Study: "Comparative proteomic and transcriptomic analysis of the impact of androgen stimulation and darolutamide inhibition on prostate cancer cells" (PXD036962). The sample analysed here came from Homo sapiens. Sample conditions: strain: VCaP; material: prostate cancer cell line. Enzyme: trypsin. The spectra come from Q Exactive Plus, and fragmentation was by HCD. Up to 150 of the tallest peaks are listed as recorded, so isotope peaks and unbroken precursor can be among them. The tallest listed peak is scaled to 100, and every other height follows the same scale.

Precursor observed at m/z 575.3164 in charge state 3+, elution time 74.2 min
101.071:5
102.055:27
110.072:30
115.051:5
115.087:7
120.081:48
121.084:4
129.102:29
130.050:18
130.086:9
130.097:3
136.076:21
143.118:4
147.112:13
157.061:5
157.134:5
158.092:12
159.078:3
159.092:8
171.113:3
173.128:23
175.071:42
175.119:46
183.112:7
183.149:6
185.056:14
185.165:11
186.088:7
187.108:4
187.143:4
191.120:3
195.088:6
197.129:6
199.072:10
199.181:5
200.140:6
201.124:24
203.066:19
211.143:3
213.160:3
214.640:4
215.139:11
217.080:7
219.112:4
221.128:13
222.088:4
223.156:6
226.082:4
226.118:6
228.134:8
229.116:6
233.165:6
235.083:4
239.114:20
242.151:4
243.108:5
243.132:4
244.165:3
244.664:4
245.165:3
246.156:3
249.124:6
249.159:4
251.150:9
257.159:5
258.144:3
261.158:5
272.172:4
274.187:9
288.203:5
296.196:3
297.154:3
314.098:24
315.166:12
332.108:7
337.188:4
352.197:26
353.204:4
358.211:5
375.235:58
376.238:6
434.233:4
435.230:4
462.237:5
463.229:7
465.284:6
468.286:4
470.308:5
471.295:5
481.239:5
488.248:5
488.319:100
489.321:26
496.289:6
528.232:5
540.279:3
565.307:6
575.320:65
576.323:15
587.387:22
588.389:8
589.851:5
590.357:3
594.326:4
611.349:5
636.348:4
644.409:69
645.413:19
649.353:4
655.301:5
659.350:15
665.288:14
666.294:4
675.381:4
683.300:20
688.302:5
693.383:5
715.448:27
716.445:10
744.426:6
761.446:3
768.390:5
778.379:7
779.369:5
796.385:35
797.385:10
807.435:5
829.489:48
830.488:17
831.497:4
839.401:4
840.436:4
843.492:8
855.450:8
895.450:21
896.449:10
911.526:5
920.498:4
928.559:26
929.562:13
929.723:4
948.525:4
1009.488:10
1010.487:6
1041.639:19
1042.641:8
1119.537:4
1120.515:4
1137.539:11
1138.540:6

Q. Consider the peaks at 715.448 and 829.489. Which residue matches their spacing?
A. The match is asparagine (N): gap 114.041, residue mass 114.043.

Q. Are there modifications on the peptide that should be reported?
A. No, there is none to report.

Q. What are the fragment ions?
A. 175.119 -> y1, 274.187 -> y2, 375.235 -> y3, 488.319 -> y4, 244.664 -> y4++, 587.387 -> y5, 644.409 -> y6, 715.448 -> y7, 829.489 -> y8, 928.559 -> y9, 1041.639 -> y10, 589.851 -> y11++, 761.446 -> y14++, 203.066 -> b2, 332.108 -> b3, 683.300 -> b6, 796.385 -> b7, 895.450 -> b8, 1009.488 -> b9, 158.092 -> y1-NH3, 257.159 -> y2-NH3, 358.211 -> y3-NH3, 470.308 -> y4-H2O, 471.295 -> y4-NH3, 911.526 -> y9-NH3, 185.056 -> b2-H2O, 314.098 -> b3-H2O, 528.232 -> b5-H2O, 665.288 -> b6-H2O, 778.379 -> b7-H2O, 1119.537 -> b11-H2O, 175.071 -> a2, 655.301 -> a6, 768.390 -> a7, 575.320 -> precursor+++, 173.128 -> internal-TV-CO, 183.112 -> internal-TV-H2O, 185.165 -> internal-LV-CO, 186.088 -> internal-NA, 187.143 -> internal-IT-CO, 197.129 -> internal-IT-H2O, 199.072 -> internal-SE-H2O, 201.124 -> internal-TV, 213.160 -> internal-LV, 215.139 -> internal-IT, 217.080 -> internal-SE, 223.156 -> internal-HL-CO, 228.134 -> internal-AGV, 239.114 -> internal-TH, 243.108 -> internal-NAG, 243.132 -> internal-EI, 251.150 -> internal-HL, 352.197 -> internal-ITH, 465.284 -> internal-ITHL, 481.239 -> internal-EITH, 102.055 -> E immonium, 110.072 -> H immonium, 376.238 -> y3 M+1, 489.321 -> y4 M+1, 588.389 -> y5 M+1, 590.357 -> y11++ M+1, 645.413 -> y6 M+1, 666.294 -> b6-H2O M+1, 716.445 -> y7 M+1, 797.385 -> b7 M+1, 830.488 -> y8 M+1, 831.497 -> y8 M+2, 896.449 -> b8 M+1, 929.562 -> y9 M+1, 1010.487 -> b9 M+1, 1042.641 -> y10 M+1

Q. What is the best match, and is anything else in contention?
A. DSEITHLVNAGVLTVR (0.99)

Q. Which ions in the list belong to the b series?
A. b2, b3, b6, b7, b8 and b9.